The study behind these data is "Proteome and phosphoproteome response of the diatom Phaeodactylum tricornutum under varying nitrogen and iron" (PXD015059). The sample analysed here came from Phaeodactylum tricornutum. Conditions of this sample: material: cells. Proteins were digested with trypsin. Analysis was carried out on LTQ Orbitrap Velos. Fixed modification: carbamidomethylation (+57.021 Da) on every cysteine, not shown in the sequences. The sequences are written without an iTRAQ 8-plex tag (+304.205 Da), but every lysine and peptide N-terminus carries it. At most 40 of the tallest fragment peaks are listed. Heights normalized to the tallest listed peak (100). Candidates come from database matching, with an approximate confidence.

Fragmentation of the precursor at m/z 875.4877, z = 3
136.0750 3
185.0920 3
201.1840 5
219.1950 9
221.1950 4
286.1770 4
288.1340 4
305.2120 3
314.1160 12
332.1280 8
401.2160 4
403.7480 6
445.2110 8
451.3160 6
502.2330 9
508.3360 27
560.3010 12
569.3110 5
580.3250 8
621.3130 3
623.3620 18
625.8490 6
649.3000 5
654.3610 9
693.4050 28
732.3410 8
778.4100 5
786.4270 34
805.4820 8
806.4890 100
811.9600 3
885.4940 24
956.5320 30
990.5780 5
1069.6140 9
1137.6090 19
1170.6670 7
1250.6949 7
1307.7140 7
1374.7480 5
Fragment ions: y1 +K (451.3160) | y2 +G (508.3360) | y3 +N(deam) (623.3620) | y4 +Y (786.4270) | y5 +V (885.4940) | y6 +A (956.5320) | y7 +I (1069.6140) | y8 +T (1170.6670) | y10 +GF (1374.7480) | b3 +SST (580.3250) | b4 +I (693.4050) | b5 +L (806.4890) | b7 +PS (990.5780) | b8 +M(ox) (1137.6090) | b9 +I (1250.6949) | b10 +G (1307.7140) | int. PS (185.0920) | int. TIA (286.1770) | int. PSM(ox)-H2O (314.1160) | int. PSM(ox) (332.1280) | int. LPSM(ox) (445.2110) | int. PSM(ox)IG (502.2330) | int. PSM(ox)IGF (649.3000) | immonium Y (136.0750) | whole tag (305.2120)
Peptide: SSTILPSM(ox)IGFTIAVYN(deam)GK
Match probability: 98%
Modifications: oxidation on M8 and deamidation on N17
Calculated mass: 2623.4393 Da
Error: +0.8 ppm
Bonds covered: 15 of 18
Measured neutral mass: 2623.441 Da
Order taken from the database: S1-T3, P6-S7